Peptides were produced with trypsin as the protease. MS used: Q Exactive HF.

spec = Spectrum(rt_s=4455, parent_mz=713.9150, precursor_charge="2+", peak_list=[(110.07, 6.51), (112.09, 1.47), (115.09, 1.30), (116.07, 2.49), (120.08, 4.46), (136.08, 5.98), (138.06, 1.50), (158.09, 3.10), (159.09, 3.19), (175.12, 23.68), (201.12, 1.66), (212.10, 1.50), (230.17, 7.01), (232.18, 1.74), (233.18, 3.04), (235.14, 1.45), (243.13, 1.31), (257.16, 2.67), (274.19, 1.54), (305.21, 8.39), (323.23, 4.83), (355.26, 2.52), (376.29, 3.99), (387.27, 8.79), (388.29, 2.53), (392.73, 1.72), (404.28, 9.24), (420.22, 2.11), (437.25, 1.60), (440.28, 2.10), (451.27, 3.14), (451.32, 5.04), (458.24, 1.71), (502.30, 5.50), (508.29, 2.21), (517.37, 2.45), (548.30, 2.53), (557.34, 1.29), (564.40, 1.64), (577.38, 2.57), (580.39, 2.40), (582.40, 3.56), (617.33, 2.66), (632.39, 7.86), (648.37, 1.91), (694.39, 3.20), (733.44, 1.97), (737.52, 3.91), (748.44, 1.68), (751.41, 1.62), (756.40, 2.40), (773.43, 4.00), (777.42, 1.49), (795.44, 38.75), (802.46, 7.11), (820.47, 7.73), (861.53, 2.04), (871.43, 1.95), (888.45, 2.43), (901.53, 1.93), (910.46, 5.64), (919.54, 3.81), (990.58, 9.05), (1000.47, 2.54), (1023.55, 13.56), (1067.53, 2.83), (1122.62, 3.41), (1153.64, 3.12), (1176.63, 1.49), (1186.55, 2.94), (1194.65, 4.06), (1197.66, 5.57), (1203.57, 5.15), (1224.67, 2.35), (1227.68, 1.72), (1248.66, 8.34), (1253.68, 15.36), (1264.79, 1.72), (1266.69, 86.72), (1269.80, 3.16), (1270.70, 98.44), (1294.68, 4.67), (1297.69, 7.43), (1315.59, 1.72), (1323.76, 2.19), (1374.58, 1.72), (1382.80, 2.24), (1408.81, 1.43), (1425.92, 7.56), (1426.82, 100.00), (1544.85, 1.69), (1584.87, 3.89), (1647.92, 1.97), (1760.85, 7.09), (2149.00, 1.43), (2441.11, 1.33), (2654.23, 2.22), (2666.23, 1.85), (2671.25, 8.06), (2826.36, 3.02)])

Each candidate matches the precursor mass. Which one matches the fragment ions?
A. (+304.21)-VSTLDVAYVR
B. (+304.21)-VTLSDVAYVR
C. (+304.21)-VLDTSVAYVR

Option C: (+304.21)-VLDTSVAYVR. b and y ion matches: 10 for A, 10 for B and 16 for C.

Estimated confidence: almost certain, 99%
Peak annotations: {"175.12": "y(1)", "274.19": "y(2)", "437.25": "y(3)", "508.29": "y(4)", "694.39": "y(6)", "795.44": "y(7)", "910.46": "y(8)", "1023.55": "y(9)", "404.28": "b(1)", "517.37": "b(2)", "632.39": "b(3)", "733.44": "b(4)", "820.47": "b(5)", "919.54": "b(6)", "990.58": "b(7)", "1153.64": "b(8)", "158.09": "y(1)-NH3", "257.16": "y(2)-NH3", "420.22": "y(3)-NH3", "777.42": "y(7)-H2O", "802.46": "b(5)-H2O", "901.53": "b(6)-H2O", "376.29": "a(1)", "1426.82": "precursor", "112.09": "imm(R-NH3)", "136.08": "imm(Y)", "305.21": "cleaved tag"}